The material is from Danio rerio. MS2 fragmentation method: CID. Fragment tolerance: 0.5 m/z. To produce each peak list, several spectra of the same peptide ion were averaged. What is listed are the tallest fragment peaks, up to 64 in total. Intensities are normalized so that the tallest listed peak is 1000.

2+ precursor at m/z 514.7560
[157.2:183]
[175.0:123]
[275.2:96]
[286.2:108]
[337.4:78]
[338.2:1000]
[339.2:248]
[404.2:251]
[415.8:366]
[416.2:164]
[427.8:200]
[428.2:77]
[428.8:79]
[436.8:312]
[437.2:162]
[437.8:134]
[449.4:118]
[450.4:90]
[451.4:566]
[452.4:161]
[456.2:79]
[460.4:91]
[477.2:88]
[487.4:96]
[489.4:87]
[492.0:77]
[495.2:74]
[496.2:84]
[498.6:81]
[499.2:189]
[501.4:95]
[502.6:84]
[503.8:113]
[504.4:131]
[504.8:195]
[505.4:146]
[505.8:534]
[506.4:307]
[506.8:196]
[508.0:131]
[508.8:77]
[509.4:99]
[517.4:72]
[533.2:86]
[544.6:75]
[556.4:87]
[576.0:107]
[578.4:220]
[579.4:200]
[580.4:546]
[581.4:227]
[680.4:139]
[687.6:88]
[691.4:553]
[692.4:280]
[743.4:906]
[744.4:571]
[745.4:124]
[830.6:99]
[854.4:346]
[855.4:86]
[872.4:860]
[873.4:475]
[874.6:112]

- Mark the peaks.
  y2 +YR = 338.2 | y3 +L = 451.4 | y4 +E = 580.4 | y5 +Y = 743.4 | y6 +E = 872.4 | y6++ = 436.8 | b2 +GV = 157.2 | b3 +E = 286.2 | b4 +Y = 449.4 | b5 +E = 578.4 | b6 +L = 691.4 | b7 +Y = 854.4 | prec-H2O++ = 505.8 | y3 iso1 = 452.4 | y4 iso1 = 581.4 | b6 iso1 = 692.4 | y5 iso1 = 744.4 | b7 iso1 = 855.4 | y6 iso1 = 873.4

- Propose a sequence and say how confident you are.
  GVEYELYR
ID confidence: very strong, 99%

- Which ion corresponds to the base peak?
  m/z 338.2, ion y2, the last 2 residues (YR), charge 1+.

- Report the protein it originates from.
  PITH domain-containing protein 1 (pithd1, Q6NYX8), residues 25 to 32.

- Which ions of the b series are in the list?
  b2, b3, b4, b5, b6 and b7.

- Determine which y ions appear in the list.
  y2, y3, y4, y5 and y6.